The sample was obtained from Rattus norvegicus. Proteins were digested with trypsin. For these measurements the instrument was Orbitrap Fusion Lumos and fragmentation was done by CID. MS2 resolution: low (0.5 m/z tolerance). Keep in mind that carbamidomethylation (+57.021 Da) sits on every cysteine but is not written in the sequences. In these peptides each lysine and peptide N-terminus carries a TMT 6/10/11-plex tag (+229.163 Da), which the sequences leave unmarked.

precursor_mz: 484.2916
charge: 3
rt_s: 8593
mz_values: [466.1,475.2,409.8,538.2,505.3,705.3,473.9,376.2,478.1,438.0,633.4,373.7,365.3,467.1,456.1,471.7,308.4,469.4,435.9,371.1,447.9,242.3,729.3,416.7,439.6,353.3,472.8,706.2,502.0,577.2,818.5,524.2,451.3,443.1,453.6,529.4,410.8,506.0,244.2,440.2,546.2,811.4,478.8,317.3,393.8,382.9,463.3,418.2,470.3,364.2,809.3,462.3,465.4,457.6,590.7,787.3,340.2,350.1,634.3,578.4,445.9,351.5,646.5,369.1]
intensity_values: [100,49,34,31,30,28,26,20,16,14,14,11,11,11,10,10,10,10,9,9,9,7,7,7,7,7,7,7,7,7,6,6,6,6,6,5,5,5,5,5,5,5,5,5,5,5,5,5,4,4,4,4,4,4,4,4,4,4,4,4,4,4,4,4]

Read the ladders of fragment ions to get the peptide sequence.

Taking the precursor at m/z 484.2916 with its charge of 3+, we get a neutral mass of 1449.853 Da.

For the y series, read from the C-terminus and start from water plus a proton (19.018):
y1 376.2: +357.2 = K(+229.16)
y2 505.3: +129.1 = E
y3 633.4: +128.1 = Q
Gap from the last y ion to MH+: 817.5 = an unresolved gap

The b-ion series, read from the N-terminus, with a start of 1.007 (one proton):
b 577.2: +576.2 = an unresolved gap
b 705.3: +128.1 = Q
b 818.5: +113.2 = L/I
Going from the last b ion to the whole peptide (MH+ minus water): 614.3 = an unresolved gap

Putting the steps together: <576.2>QLQEK. This is not a full sequence. Any L could be I.

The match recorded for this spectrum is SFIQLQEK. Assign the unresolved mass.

[TMT6plex]-SFI weighs 576.347, for the gap of 576.2.
Calculated mass 1449.860 Da; observed 1449.853 Da.

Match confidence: 0.99
Matched peaks:
mz,ion
373.7,y4^2
376.2,y1
409.8,b5^2
438.0,y5^2
473.9,b6^2
505.3,y2
538.2,b7^2
577.2,b3
633.4,y3
634.3,y3 isotope
705.3,b4
706.2,b4 isotope
818.5,b5